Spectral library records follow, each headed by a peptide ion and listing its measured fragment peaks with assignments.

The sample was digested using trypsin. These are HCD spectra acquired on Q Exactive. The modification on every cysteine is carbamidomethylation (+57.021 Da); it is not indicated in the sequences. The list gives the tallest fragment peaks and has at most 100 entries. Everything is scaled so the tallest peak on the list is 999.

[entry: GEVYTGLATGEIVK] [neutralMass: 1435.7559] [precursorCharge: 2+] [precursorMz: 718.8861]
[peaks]
101.071	34
102.055	58 (immonium E)
110.072	40
120.081	69
127.086	43
129.102	100 (y1-H2O)
130.087	112 (y1-NH3)
135.209	33
136.076	456 (immonium Y)
141.066	130
147.113	172 (y1)
152.040	34
159.077	269 (a2)
173.129	47
178.053	271
179.038	42
182.587	32
186.123	152
187.071	997 (b2)
195.014	43
199.181	42
201.105	47
201.123	61
210.025	316
212.299	31
214.118	115
227.175	33
235.144	246 (int. VY-CO)
237.123	104 (int. YT-CO)
244.091	54
246.179	156 (y2)
258.145	103 (a3)
263.139	91 (int. VY)
265.120	160 (int. YT)
272.162	41 (int. TGL)
286.140	584 (b3)
288.120	120 (int. TGE)
300.156	54 (int. GEI)
305.112	39
327.203	150
357.172	40
359.156	45 (int. ATGE)
359.265	108 (y3)
364.194	38
374.218	79
387.189	58
401.202	66 (int. TGEI)
404.182	54
421.209	67 (a4)
440.215	55
449.203	37 (b4)
472.239	80
488.309	40 (y4)
490.871	33
491.582	32
497.213	43
505.233	47
508.226	33
511.254	58
522.253	54
529.260	74
545.331	183 (y5)
546.263	135
547.273	38
553.296	44
567.320	69
612.300	83
614.341	54
616.854	66 (y12-H2O++)
624.329	72
630.309	70
642.350	48
645.335	69
646.381	370 (y6)
650.807	51
656.283	35
669.326	35
688.277	53
695.326	49
702.347	53 (b7-H2O)
711.377	40
726.341	45
741.410	39
743.391	68
770.321	61
802.325	143
808.385	77
830.496	233 (y8)
869.508	59 (y9-H2O)
887.521	999 (y9)
895.407	46
970.541	94
988.566	877 (y10)
1133.609	80
1151.630	533 (y11)
1247.484	54
1311.573	46
1322.145	49
1343.344	50
END
Probability: 0.99

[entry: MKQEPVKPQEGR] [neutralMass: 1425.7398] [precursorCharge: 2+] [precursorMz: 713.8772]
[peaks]
101.071	52 (immonium Q)
103.679	52
110.072	80
129.102	536
179.187	48
211.515	67
222.123	49
230.116	55 (int. QE-CO)
232.141	140 (y2)
242.271	52
258.108	83 (int. QE)
260.143	198 (b2)
285.157	62
303.384	87
370.186	66 (b3-H2O)
373.284	63
386.205	49 (int. KQE)
388.202	200 (b3)
414.199	145
445.738	108
455.759	98 (y8++)
480.819	46
517.244	84 (b4)
575.313	68 (y10-H2O++)
575.800	110 (y10-NH3++)
579.269	49
584.312	84 (y10++)
584.803	51
586.295	411 (y5)
628.628	53
648.359	150 (y11++)
648.853	83
767.205	47
910.508	999 (y8)
1039.559	226 (y9)
1150.574	108 (y10-NH3)
1167.601	134 (y10)
END
Probability: 0.99

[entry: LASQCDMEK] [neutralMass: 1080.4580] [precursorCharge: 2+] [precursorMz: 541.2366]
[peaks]
129.102	300 (y1-H2O)
130.087	202 (y1-NH3)
144.271	96
145.329	98
147.113	220 (y1)
157.134	790 (a2)
172.078	99
178.053	999
185.128	263 (b2)
189.087	114
190.048	111
210.026	423
212.022	118
249.989	130
267.115	168
272.172	205
276.155	96 (y2)
336.022	158
340.133	155
391.010	140
407.196	163 (y3)
427.034	927
498.842	116
499.945	119
522.220	142 (y4)
597.366	109
672.402	146
682.256	498 (y5)
762.310	108
793.288	203 (y6-NH3)
833.432	109
897.337	631 (y7)
968.388	497 (y8)
END
Probability: 0.99

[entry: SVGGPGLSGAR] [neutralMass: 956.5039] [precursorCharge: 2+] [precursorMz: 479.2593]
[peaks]
110.072	72
111.469	24
114.092	44
115.022	151
120.081	39
129.103	115
130.086	26
133.043	40
135.048	82
136.077	45
141.066	24
142.033	29
143.016	69
147.113	44
147.305	28
155.081	29 (int. GP)
159.013	25
159.113	899 (a2)
160.043	208
161.027	45
175.119	58 (y1)
176.019	33
178.053	314
179.037	48
187.108	203 (b2)
198.088	30
201.122	24 (int. LS)
204.080	37
210.026	105
211.009	61
212.041	110
215.138	30
244.129	55 (b3)
251.052	33
252.035	205
269.125	32 (int. GGPG)
328.452	28
329.188	234 (y7++)
388.495	25
390.209	205 (y4)
469.249	29
471.273	32
503.294	32 (y5)
560.315	106 (y6)
578.932	29
629.358	34
657.369	230 (y7)
703.390	30
714.391	100 (y8)
724.348	44
725.347	46
732.328	36
754.387	41 (y9-NH3)
771.412	999 (y9)
END
Probability: 0.99

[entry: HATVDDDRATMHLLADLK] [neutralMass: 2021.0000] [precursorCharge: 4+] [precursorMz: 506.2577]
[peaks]
110.064	80
110.072	999 (immonium H)
119.916	42
120.081	351
129.066	42
129.103	358 (y1-H2O)
130.087	174 (y1-NH3)
136.076	82
147.113	340 (y1)
149.140	46
158.491	43
178.053	88
181.109	108 (a2)
182.081	74
196.145	127
197.128	90
201.124	94 (int. TV)
209.104	310 (b2)
210.027	92
214.156	212
227.177	52 (int. LL)
242.185	58 (y2-H2O)
260.197	405 (y2)
300.154	94 (int. LAD)
310.152	45 (b3)
312.039	97
316.198	47
329.149	65
375.221	49 (y3)
385.683	96
413.199	48
446.264	61 (y4)
450.867	183 (b12+++)
479.230	68
488.561	74 (b13+++)
497.254	49
510.239	73
524.242	51 (b5)
541.747	52 (b10++)
542.246	97
559.342	123 (y5)
571.744	58
581.323	67
583.324	55
588.277	106 (b16+++)
607.265	326 (b11++)
639.268	87 (b6)
653.397	96
654.410	55 (y6-H2O)
661.797	89
672.431	75 (y6)
675.801	210 (b12++)
676.293	182
680.390	137
682.396	151
727.340	55
770.353	243
828.462	52
829.463	103
1005.428	57
1213.524	91 (b11)
END
Probability: 0.99